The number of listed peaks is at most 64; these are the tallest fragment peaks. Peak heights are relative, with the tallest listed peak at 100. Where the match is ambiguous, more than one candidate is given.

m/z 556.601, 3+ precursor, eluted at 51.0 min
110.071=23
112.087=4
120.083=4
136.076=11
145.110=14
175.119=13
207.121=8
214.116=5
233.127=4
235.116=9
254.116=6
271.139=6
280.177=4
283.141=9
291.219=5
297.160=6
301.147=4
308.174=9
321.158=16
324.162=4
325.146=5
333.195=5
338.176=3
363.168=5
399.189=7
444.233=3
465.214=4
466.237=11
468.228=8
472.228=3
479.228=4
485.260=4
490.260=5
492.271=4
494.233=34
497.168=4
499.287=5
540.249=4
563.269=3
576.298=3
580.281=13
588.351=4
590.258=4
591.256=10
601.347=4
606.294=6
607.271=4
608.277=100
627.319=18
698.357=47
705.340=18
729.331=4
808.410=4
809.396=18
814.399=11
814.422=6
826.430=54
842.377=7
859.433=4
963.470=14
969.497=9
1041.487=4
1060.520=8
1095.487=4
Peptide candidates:
* [+144.1021]-YGENPHQAAAFYR	99%
PTMs: an iTRAQ 4-plex tag on the N-terminus | Theoretical neutral mass: 1666.7974 Da | Share of listed intensity explained: 76% | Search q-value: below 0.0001 | Neutral mass: 1666.781 Da | Stretches of unproven order: G2-E3
Ions assigned:
110.071=23 (immonium H)
112.087=4 (immonium R-NH3)
120.083=4 (immonium F)
136.076=11 (immonium Y)
145.110=14 (whole tag)
175.119=13 (y1)
207.121=8 (internal PH-CO)
214.116=5 (internal AAA)
233.127=4 (none)
235.116=9 (internal PH)
254.116=6 (none)
271.139=6 (internal QAA)
280.177=4 (a1)
283.141=9 (none)
291.219=5 (none)
297.160=6 (none)
301.147=4 (none)
308.174=9 (b1)
321.158=16 (y2-NH3)
324.162=4 (none)
325.146=5 (none)
333.195=5 (none)
338.176=3 (y2)
363.168=5 (none)
399.189=7 (none)
444.233=3 (none)
465.214=4 (none)
466.237=11 (a3)
468.228=8 (y3-NH3)
472.228=3 (none)
479.228=4 (none)
485.260=4 (y3)
490.260=5 (none)
492.271=4 (none)
494.233=34 (b3)
497.168=4 (none)
499.287=5 (none)
540.249=4 (none)
563.269=3 (none)
576.298=3 (none)
580.281=13 (a4)
588.351=4 (none)
590.258=4 (b4-H2O)
591.256=10 (b4-NH3)
601.347=4 (none)
606.294=6 (none)
607.271=4 (none)
608.277=100 (b4)
627.319=18 (y5)
698.357=47 (y6)
705.340=18 (b5)
729.331=4 (none)
808.410=4 (none)
809.396=18 (y7-NH3)
814.399=11 (none)
814.422=6 (none)
826.430=54 (y7)
842.377=7 (b6)
859.433=4 (none)
963.470=14 (y8)
969.497=9 (none)
1041.487=4 (b8)
1060.520=8 (y9)
1095.487=4 (b9-NH3)

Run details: The sample was prepared from Acidithiobacillus ferrooxidans ATCC 53993. The sample: strain: ATCC 53993; material: cells; itraq mix: control (114), adapted to 100 mM CdSO4 (115), 60 min shock in 75 mM CdSO4 (116). The proteins were cleaved with trypsin. Spectra from TripleTOF 5600.